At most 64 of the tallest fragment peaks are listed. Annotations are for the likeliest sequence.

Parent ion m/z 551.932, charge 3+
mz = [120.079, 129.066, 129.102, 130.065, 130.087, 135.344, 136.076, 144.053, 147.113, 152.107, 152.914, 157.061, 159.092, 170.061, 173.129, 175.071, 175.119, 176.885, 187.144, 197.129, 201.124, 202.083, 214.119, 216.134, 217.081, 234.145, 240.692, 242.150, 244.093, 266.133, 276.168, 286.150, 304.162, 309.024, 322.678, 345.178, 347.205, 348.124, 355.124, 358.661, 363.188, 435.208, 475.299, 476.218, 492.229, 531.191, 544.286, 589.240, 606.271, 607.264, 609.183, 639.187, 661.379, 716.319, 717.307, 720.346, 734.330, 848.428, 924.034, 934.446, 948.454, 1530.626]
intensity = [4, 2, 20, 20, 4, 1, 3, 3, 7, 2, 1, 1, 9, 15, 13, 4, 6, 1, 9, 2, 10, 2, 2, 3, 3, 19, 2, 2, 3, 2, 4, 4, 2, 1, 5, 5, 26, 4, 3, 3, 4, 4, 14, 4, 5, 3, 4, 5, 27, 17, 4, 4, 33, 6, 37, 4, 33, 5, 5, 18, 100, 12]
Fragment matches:
- 129.102: y1-H2O
- 130.087: y1-NH3
- 147.113: y1
- 216.134: y2-H2O
- 234.145: y2
- 345.178: y3-H2O
- 348.124: int TDM
- 358.661: y6-H2O++
- 363.188: y3
- 476.218: b4
- 492.229: y4
- 589.240: b5-H2O
- 606.271: y5
- 607.264: b5
- 716.319: y6-H2O
- 717.307: y6-NH3
- 720.346: b6
- 734.330: y6
- 934.446: y8
Assignment: MKTDMLSLQNEESK
Estimated confidence: 50%
Close rivals: MKTDMLSIQNEESK, probability 50%
These differ only by I and L, which have the same mass.

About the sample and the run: The sample was prepared from Plasmodium falciparum 3D7. Saponin-lysed parasites; YnMyr-labelled proteins clicked to AzTB biotin, neutravidin-enriched, reduced, alkylated, on-bead trypsin digested, StageTip desalted; nanoLC C18 50 cm, Q Exactive DDA HCD, label-free quantification. Conditions of this sample: strain: 3D7; material: schizont-stage parasites (saponin-lysed infected erythrocytes); treatment: vehicle (DMSO); time: 11 hours labelling, 34 to 45 hours post-invasion; medium: RPMI 1640 with Albumax II; extract: YnMyr-labelled proteins, neutravidin enriched. Digestion enzyme: trypsin. MS instrument: Q Exactive.